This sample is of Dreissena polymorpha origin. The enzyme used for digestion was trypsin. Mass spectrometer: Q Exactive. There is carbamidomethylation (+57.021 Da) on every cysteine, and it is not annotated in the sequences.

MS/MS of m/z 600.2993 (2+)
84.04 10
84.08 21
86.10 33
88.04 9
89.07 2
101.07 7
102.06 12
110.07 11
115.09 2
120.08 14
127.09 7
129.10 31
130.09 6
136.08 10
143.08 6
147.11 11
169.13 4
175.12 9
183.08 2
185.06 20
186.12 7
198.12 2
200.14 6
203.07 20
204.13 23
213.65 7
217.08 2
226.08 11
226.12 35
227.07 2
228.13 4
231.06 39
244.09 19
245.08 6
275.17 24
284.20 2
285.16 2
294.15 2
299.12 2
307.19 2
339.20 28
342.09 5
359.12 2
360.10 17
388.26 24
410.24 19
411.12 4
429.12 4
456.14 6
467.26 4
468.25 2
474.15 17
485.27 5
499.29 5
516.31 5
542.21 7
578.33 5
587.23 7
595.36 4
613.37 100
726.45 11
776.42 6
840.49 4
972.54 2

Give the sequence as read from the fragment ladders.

Neutral mass 1198.584 Da (precursor m/z 600.2993, 2+).

In the y series, reading runs from the C-terminus and begins at water plus a proton (19.018):
y1 147.11: +128.09 = K
y2 204.13: +57.02 = G
y3 275.17: +71.04 = A
y4 388.26: +113.09 = L/I
y5 516.31: +128.05 = Q
y6 613.37: +97.06 = P
y7 726.45: +113.08 = L/I
y8 840.49: +114.04 = N
Last y ion to MH+: 359.10 = a gap (residues unknown)

Here is the b series, read from the N-terminus and starting from a proton (1.007):
b2 231.06: +230.05 = a mass that would fit D + D
b3 360.10: +129.04 = E
b4 474.15: +114.05 = N
b5 587.23: +113.08 = L/I

Combined: {230.05}ENLPQLAGK. These steps give only the mass of each gap. Leu and Ile weigh the same, so both are written L.

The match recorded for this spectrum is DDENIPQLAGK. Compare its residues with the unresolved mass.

230.05 = DD (calculated 230.054)
The peptide's calculated mass is 1198.583 Da.

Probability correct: 99%
Assigned peaks: Imm-E-H2O = 84.04; Imm-K-NH3 = 84.08; Imm-L/I = 86.10; a1 = 88.04; Imm-Q = 101.07; Imm-E = 102.06; y1-H2O = 129.10; y1-NH3 = 130.09; y1 = 147.11; y2-H2O = 186.12; int. PQ-CO = 198.12; int. NI-CO = 200.14; a2 = 203.07; y2 = 204.13; int. DE-CO = 217.08; int. EN-H2O = 226.08; int. PQ = 226.12; int. DE-H2O = 227.07; int. NI = 228.13; b2 = 231.06; int. EN = 244.09; int. DE = 245.08; y3 = 275.17; y6++ = 307.19; int. IPQ = 339.20; b3-H2O = 342.09; int. DEN = 359.12; b3 = 360.10; y4 = 388.26; int. PQLA = 410.24; b4-H2O = 456.14; int. PQLAG = 467.26; b4 = 474.15; y9++ = 485.27; y5-NH3 = 499.29; y5 = 516.31; b5 = 587.23; y6 = 613.37; y7 = 726.45; y8 = 840.49